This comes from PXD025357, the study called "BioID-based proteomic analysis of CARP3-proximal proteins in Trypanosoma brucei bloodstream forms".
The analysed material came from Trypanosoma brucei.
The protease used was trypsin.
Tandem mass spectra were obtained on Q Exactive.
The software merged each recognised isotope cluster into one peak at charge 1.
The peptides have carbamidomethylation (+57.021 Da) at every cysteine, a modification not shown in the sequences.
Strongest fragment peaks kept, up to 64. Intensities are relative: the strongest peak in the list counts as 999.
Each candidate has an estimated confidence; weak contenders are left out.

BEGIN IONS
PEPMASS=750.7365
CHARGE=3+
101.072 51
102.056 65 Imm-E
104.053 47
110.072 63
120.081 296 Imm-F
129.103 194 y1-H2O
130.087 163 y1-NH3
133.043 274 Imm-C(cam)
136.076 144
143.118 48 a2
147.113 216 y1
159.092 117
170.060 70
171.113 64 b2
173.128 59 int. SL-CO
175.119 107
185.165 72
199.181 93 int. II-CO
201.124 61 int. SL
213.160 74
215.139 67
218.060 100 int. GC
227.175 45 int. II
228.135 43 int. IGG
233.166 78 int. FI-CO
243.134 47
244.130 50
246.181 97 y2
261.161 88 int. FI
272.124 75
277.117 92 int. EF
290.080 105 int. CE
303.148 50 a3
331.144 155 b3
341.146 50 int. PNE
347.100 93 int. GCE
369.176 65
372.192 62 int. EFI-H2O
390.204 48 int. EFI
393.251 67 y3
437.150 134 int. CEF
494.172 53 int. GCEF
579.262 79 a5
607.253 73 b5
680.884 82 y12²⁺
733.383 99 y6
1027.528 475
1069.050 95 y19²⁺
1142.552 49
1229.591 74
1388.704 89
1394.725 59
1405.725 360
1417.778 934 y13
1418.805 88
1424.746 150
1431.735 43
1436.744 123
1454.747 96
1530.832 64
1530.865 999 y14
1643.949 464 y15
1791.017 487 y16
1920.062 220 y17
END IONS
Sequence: LGCEFIIGGTSLLRPNEFVK, high, 99%
Mods: only the fixed ones
Formula: C102H164N26O29S
Cleavages seen: 12 of 19
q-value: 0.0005